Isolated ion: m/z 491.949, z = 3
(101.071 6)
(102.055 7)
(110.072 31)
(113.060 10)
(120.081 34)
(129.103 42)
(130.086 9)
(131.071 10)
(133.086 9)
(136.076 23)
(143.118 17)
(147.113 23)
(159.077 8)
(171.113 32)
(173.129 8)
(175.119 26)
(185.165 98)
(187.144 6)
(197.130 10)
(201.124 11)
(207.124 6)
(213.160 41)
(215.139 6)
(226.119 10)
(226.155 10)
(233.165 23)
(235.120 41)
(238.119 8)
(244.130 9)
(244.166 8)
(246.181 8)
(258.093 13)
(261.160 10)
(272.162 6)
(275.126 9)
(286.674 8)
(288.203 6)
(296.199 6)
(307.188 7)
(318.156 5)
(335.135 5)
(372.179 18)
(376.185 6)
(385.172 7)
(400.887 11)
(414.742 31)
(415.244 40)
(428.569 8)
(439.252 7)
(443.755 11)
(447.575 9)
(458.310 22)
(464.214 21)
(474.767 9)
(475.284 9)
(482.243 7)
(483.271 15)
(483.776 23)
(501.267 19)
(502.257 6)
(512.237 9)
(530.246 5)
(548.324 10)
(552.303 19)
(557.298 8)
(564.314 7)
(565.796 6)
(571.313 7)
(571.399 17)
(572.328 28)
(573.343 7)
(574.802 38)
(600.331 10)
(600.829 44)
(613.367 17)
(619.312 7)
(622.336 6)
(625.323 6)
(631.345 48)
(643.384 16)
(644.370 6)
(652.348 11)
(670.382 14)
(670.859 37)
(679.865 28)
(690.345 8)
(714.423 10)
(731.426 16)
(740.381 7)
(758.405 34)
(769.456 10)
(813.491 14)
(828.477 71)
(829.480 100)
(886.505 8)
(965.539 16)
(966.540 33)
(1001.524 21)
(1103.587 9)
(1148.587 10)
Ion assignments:
147.113,y1
246.181,y2
475.284,y5
286.674,y6(2+)
643.384,y7
758.405,y8
886.505,y9
443.755,y9(2+)
1001.524,y10
501.267,y10(2+)
1148.587,y11
574.802,y11(2+)
631.345,y12(2+)
213.160,b2
564.314,b11(2+)
129.103,y1-18
130.086,y1-17
565.796,y11-18(2+)
622.336,y12-18(2+)
185.165,a2
226.119,PAG internal
376.185,IFD internal
120.081,imm F
Call: LVIFDKDAPAGTVK
Confidence: very high
Modifications: none | Bond coverage: 11 of 13 | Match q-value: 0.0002 | Measured neutral mass: 1472.825 Da
Probably co-isolated: LGTPHHPC(+57.02)LAVLR [z=3] - b2 171.113, y1 175.119, b3 272.162, y2 288.203, y4 458.310, y6 731.426, b7 740.381, y7 828.477, y8 965.539

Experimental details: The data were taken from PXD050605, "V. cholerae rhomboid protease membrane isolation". Species sampled: Vibrio cholerae O1 biovar El Tor str. N16961. Recorded for this sample: strain: N16961; material: membrane fraction; fraction: gel band 10. Cleavage enzyme: trypsin. Spectrometer: Orbitrap Fusion Lumos.